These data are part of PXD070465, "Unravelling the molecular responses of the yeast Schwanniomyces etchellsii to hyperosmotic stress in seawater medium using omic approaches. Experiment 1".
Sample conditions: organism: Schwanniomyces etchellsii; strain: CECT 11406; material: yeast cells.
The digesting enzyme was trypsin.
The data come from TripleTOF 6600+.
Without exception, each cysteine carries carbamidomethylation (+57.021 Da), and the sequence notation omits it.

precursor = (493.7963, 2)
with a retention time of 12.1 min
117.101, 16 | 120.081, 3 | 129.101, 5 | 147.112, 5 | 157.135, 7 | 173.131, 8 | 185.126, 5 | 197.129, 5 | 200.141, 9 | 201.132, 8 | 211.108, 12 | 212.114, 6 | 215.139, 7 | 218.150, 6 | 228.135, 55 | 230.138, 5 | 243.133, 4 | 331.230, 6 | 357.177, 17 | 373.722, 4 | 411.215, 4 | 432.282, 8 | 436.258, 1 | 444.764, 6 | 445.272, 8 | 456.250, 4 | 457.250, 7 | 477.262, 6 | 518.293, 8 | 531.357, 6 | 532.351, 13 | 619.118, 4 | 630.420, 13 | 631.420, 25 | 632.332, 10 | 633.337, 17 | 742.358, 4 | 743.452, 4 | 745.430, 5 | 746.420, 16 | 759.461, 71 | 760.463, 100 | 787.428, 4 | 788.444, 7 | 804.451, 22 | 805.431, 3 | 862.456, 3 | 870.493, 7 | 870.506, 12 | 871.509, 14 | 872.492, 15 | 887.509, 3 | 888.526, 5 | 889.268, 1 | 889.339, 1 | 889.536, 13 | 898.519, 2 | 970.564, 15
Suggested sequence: VQEVVTIAK [confident]
Modifications: none
Calculated monoisotopic mass: 985.5808 Da
Precursor mass error: -2.8 ppm
Bonds covered: 8 of 8
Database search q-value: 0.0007
Residues whose order the peaks leave open: none
Interpreted peaks:
129.101,y1-H2O
147.112,y1
200.141,a2
211.108,b2-NH3
218.150,y2
228.135,b2
331.230,y3
357.177,b3
432.282,y4
456.250,b4
531.357,y5
630.420,y6
759.461,y7
870.493,y8-NH3
887.509,y8